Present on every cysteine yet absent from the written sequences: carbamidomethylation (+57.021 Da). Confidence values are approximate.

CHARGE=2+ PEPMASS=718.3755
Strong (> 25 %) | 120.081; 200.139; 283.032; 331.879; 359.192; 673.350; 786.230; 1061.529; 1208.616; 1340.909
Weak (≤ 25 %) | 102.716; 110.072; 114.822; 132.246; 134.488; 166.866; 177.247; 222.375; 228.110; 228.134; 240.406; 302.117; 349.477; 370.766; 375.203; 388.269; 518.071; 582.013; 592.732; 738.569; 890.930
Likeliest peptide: NLFSSTLGLGSPDK, probability 0.90
PTMs: none | Elemental formula: C63H102N16O22 | Monoisotopic mass: 1434.7355 Da | Error: +0.7 ppm | Cleavages seen: 4 of 13 | Protein match: NAD-dependent protein deacetylase (SIRT2, A0A1P7XN06) | Taxon: Sparus aurata | Neutral mass: 1434.736 Da
Marked peaks: 120.08 -> imm F; 200.14 -> a2; 228.13 -> b2; 359.19 -> y3; 375.20 -> b3; 673.35 -> y7; 1208.62 -> y12

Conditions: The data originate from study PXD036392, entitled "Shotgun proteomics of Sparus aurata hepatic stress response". Derived from Sparus aurata. Digested with trypsin. The spectra were recorded on Q Exactive.